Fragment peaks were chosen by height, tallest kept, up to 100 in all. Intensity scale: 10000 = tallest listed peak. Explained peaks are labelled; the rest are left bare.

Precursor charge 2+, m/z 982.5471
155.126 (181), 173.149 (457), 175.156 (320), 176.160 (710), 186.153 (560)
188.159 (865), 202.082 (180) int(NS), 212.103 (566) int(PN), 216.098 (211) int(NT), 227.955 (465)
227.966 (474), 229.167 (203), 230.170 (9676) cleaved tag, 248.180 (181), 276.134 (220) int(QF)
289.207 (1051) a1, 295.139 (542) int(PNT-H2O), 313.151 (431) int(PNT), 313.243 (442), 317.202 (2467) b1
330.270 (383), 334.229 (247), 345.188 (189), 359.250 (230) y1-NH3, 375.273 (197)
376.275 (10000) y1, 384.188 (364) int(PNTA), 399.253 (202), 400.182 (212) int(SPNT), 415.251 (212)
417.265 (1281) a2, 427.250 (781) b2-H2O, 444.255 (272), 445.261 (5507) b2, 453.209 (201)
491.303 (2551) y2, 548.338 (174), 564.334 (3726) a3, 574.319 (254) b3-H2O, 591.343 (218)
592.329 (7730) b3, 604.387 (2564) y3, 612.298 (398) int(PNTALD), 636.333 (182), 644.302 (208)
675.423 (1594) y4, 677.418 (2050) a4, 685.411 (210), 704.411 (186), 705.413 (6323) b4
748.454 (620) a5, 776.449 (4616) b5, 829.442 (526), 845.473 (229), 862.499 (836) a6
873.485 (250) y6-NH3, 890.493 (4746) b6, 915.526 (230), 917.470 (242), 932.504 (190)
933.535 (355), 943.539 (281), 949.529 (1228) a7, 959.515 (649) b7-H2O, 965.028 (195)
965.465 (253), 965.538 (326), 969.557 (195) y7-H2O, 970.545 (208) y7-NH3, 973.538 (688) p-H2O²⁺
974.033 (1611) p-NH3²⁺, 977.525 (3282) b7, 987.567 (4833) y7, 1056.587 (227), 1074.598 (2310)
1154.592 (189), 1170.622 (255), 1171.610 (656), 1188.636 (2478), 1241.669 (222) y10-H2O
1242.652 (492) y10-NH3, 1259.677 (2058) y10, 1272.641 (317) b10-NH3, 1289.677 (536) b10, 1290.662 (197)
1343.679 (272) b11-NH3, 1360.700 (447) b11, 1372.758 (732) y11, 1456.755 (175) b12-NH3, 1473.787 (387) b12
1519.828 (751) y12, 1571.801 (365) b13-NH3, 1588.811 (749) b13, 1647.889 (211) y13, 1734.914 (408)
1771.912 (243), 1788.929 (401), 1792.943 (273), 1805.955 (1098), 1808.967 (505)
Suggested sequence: (+229.16)-SQFLANSPNTALDK(+229.16)
Estimated probability: 99%
Modified residues: a TMT 6/10/11-plex tag on the N-terminus and a TMT 6/10/11-plex tag on K14
Elemental formula: C81[13C]8H144N20[15N]2O27
Backbone bonds with an ion: 11 of 13
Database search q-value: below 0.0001
Protein match: Glutamine synthetase 1, mitochondrial (Gs1, P20477)
Measured neutral mass: 1963.080 Da
Residues whose order the peaks leave open: P8-T10

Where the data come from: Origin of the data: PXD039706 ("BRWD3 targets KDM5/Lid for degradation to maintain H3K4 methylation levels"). Taxonomy: Drosophila melanogaster. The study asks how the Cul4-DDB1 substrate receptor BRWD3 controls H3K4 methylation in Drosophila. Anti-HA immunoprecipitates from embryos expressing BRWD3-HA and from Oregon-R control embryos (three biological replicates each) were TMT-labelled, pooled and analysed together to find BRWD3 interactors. Sample details: material: embryos; time: 18-24 h after egg laying; extract: anti-HA immunoprecipitation; mixed conditions: BRWD3-HA IP and Oregon-R control IP, 3 replicates each. Enzyme used for proteolysis: trypsin. Spectra were recorded on Orbitrap Fusion using HCD fragmentation.